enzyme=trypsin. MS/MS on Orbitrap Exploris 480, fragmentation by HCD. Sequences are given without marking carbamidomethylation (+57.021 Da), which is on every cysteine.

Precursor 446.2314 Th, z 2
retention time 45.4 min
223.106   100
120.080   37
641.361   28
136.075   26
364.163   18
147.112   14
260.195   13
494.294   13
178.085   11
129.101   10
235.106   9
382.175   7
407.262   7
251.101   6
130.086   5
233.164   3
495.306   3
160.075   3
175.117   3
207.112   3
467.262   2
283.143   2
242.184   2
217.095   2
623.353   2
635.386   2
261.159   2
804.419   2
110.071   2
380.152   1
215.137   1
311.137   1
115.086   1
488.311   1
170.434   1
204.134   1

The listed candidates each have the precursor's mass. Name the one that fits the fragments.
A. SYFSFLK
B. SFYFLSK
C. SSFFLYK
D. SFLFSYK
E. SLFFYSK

A = SYFSFLK.

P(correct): 99%
Fragment matches: [(223.106, "a2"), (120.080, "F immonium"), (641.361, "y5"), (136.075, "Y immonium"), (364.163, "internal FSF-H2O"), (147.112, "y1"), (260.195, "y2"), (494.294, "y4"), (129.101, "y1-H2O"), (235.106, "internal FS"), (382.175, "internal FSF"), (407.262, "y3"), (251.101, "b2"), (130.086, "y1-NH3"), (233.164, "internal FL-CO"), (207.112, "internal FS-CO"), (283.143, "internal YF-CO"), (242.184, "y2-H2O"), (217.095, "internal FS-H2O"), (623.353, "y5-H2O"), (261.159, "internal FL"), (804.419, "y6"), (311.137, "internal YF")]